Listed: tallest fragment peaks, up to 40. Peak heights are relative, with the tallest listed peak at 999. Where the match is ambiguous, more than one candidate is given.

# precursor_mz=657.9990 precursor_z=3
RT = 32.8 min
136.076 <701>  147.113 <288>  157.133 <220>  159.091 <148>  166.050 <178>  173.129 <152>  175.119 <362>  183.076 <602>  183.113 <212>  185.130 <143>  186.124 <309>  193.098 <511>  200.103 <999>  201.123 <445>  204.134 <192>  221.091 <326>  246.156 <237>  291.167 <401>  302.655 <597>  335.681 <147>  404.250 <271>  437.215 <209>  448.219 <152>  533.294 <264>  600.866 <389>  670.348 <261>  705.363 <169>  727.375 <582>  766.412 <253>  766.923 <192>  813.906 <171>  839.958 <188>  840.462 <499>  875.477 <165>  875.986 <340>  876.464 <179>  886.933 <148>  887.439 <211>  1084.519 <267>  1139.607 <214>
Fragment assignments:
147.113 → y1+
173.129 → int. LS-CO
183.076 → b2-NH3+
183.113 → int. LS-H2O
186.124 → y2-H2O+
200.103 → b2+
201.123 → int. LS
204.134 → y2+
291.167 → y3+
335.681 → y6++
404.250 → y4+
437.215 → int. ELGH
448.219 → int. FGKD
533.294 → y5+
670.348 → y6+
727.375 → y7+
840.462 → y8+
1084.519 → y10+
Matches:
* AQFGKDLQDELGHELSGK 99%
PTMs: none
Formula: C85H134N24O30
Monoisotopic mass: 1970.9698 Da
Share of listed intensity explained: 51%
Cleavages seen: 10 of 17
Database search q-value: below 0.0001
Protein match: Annexin (EmuJ_000243700, A0A087W1L5)
Precursor neutral mass: 1970.975 Da
Order not fixed by the main ion series: A1-Q2, F3-Q8, D9-E10

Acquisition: The sample derives from Echinococcus multilocularis. The study characterises the proteome of in vitro grown Echinococcus multilocularis metacestodes, comparing vesicle tissue, vesicle fluid and conditioned culture medium, plus vesicle fluid from infected mice, and uses targeted proteomics to follow uptake of HA-tagged antigen B subunits. Proteins were cut into peptides with trypsin. Tandem mass spectra were obtained by HCD.